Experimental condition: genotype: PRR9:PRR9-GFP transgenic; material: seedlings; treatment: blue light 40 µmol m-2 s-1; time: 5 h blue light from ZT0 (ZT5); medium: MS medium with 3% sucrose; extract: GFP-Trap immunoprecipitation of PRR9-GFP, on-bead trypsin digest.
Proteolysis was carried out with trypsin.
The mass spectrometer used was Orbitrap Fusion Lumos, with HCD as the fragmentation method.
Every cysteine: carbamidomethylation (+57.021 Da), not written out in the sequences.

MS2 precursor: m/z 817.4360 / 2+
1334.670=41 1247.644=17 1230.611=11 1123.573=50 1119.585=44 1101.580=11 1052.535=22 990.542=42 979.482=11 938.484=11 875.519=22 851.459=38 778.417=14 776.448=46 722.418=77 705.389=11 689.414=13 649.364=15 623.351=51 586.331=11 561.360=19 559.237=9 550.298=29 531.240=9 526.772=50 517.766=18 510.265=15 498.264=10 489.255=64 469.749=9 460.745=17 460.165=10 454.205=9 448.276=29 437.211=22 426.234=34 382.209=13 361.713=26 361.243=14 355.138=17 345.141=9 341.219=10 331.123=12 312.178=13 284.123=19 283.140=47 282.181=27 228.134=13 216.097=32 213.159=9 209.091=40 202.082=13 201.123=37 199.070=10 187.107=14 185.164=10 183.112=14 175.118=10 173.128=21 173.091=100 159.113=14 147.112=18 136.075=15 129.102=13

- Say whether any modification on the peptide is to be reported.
  No reportable modification.

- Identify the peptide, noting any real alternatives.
  LSVSQEDVSQLSTLK
Estimated confidence: firm
Alternative assignments: none

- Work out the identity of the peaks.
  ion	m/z
y1 +K	147.112
y3 +TL	361.243
y4 +S	448.276
y5 +L	561.360
y6 +Q	689.414
y7 +S	776.448
y8 +V	875.519
y9 +D	990.542
y10 +E	1119.585
y11 +Q	1247.644
y12 +S	1334.670
b2 +LS	201.123
y1-H2O	129.102
y10-H2O	1101.580
y11-NH3	1230.611
b2-H2O	183.112
b3-H2O	282.181
a2	173.128
internal SQE	345.141
internal SQED	460.165

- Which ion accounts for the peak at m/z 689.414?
  For m/z 689.414, the assignment is y6: the last 6 residues (QLSTLK), charge 1+.

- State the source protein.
  Probable starch synthase 4, chloroplastic/amyloplastic (SS4, Q0WVX5), residues 334 to 348; it is shared, with other genes numbering 2.

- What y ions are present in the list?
  y1, y3, y4, y5, y6, y7, y8, y9, y10, y11 and y12.

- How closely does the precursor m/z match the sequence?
  The calculated value is m/z 817.4358, and the resulting error is +0.3 ppm.